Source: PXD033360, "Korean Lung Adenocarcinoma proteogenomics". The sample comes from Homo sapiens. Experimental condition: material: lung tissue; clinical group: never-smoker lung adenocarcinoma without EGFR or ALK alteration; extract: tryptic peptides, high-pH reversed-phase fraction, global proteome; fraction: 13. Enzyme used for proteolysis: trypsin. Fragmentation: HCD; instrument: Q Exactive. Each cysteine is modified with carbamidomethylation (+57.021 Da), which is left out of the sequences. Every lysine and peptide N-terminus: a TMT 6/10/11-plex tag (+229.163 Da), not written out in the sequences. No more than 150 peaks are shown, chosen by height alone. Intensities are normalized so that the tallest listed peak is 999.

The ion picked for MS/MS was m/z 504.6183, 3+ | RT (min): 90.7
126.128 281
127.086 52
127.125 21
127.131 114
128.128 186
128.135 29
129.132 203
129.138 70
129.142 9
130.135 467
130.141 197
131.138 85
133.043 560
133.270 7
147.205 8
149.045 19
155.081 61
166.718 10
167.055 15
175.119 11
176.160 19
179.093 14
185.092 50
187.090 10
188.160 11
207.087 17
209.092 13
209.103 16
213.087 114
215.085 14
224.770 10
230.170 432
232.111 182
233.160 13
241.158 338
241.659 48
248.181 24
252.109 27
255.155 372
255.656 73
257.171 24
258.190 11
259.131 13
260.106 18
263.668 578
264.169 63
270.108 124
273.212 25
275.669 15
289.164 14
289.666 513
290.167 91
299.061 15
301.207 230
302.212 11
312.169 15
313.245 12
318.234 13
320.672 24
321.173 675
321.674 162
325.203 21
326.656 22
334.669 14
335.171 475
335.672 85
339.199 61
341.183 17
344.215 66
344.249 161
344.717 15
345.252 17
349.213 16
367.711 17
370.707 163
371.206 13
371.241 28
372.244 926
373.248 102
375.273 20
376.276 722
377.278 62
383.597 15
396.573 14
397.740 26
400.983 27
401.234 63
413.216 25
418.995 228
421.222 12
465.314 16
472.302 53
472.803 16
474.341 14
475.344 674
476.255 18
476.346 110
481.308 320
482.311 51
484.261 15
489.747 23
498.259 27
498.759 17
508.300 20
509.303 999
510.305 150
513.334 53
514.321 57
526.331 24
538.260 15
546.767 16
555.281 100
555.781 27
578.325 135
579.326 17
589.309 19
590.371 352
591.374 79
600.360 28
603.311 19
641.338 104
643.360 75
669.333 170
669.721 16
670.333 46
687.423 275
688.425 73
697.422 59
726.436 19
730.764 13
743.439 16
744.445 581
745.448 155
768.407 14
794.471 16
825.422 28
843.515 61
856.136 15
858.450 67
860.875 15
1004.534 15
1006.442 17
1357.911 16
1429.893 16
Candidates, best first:
#1 AAHCVGPDVK (0.99)
Mods: only the fixed ones; Molecular formula: C60[13C]8H112N16[15N]2O18S; Theoretical neutral mass: 1510.8332 Da; Precursor mass error: -0.1 ppm; Cleavages seen: 9 of 9; Precursor neutral mass: 1510.833 Da; Residues whose order the peaks leave open: none
Peak assignments:
126.13  tag reporter
127.09  int GP-CO
127.13  tag reporter
127.13  tag reporter
128.13  tag reporter
128.14  tag reporter
129.13  tag reporter
129.14  tag reporter
129.14  tag reporter
130.14  tag reporter
130.14  tag reporter
131.14  tag reporter
133.04  immonium C(cam)
155.08  int GP
185.09  int PD-CO
209.10  int AH
213.09  int PD
230.17  intact tag
232.11  int CV-CO
255.16  b3++
255.66  b3++ 13C
260.11  int CV
270.11  int GPD
273.21  a1+
301.21  b1+
302.21  b1+ 13C
335.17  b4++
335.67  b4++ 13C
344.22  y4++
344.25  a2+
344.72  y4++ 13C
345.25  a2+ 13C
372.24  b2+
373.25  b2+ 13C
376.28  y1+
377.28  y1+ 13C
413.22  b6++
475.34  y2+
476.35  y2+ 13C
481.31  a3+
482.31  a3+ 13C
509.30  b3+
510.31  b3+ 13C
590.37  y3+
591.37  y3+ 13C
641.34  a4+
669.33  b4+
670.33  b4+ 13C
687.42  y4+
688.43  y4+ 13C
726.44  y5-H2O+
744.45  y5+
745.45  y5+ 13C
768.41  b5+
825.42  b6+
843.52  y6+